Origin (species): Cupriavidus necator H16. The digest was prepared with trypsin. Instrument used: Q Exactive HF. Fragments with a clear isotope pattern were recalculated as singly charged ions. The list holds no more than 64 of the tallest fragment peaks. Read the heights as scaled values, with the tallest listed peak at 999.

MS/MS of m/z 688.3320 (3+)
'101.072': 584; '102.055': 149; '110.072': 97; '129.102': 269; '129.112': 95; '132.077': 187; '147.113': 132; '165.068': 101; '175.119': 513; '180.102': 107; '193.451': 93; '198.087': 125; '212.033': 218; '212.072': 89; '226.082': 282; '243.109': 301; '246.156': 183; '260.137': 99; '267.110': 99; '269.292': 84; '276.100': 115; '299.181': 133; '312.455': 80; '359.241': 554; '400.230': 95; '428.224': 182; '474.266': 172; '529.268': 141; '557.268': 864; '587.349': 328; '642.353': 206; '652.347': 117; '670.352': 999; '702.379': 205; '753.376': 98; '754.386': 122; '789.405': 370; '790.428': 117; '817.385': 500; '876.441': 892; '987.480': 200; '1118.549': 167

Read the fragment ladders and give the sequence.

Converting the precursor at m/z 688.3320 (3+) to neutral mass gives 2061.974 Da.

Beginning at water plus a proton (19.018), read the y ions from the C-terminus:
y1 175.119: +156.101 = R
y2 246.156: +71.037 = A
y3 359.241: +113.085 = L/I
y4 474.266: +115.025 = D
y5 587.349: +113.083 = L/I
y6 702.379: +115.030 = D
y7 789.405: +87.026 = S
y8 876.441: +87.036 = S
y10 1118.549: +242.108 = a gap that may be E + L/I, or N + Q (this step gives no order)
From: last y ion; to: whole peptide (MH+); difference: 944.43 = an unassigned stretch

b series, read from the N-terminus, starting from a proton (1.007):
b(n) 299.181: +298.174 = an unassigned stretch
b(n) 428.224: +129.043 = E
b(n) 557.268: +129.044 = E
b(n) 670.352: +113.084 = L/I
b(n) 817.385: +147.033 = M(+15.99)

Joining the ladders at b 817.385 and y 1118.549: 128.05 = Q

These steps get as far as [298.174 Da]EELM(+15.99)Q[242.108 Da]SSDLDLAR, leaving the gaps open. I and L are not distinguished.

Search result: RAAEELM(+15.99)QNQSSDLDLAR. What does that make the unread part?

298.174 Da is RAA, whose residues add up to 298.175.
242.108 Da is NQ, whose residues add up to 242.102.
Total: 2061.975 Da calculated, 2061.974 Da from the precursor.

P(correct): 99%
Peak labels: 101.072: Q immonium; 102.055: E immonium; 129.112: a1; 175.119: y1; 243.109: int. QN; 246.156: y2; 276.100: int. M(+15.99)Q; 299.181: b3; 359.241: y3; 400.230: a4; 428.224: b4; 474.266: y4; 557.268: b5; 587.349: y5; 642.353: a6; 652.347: b6-H2O; 670.352: b6; 702.379: y6; 789.405: y7; 817.385: b7; 876.441: y8; 987.480: y9-NH3; 1118.549: y10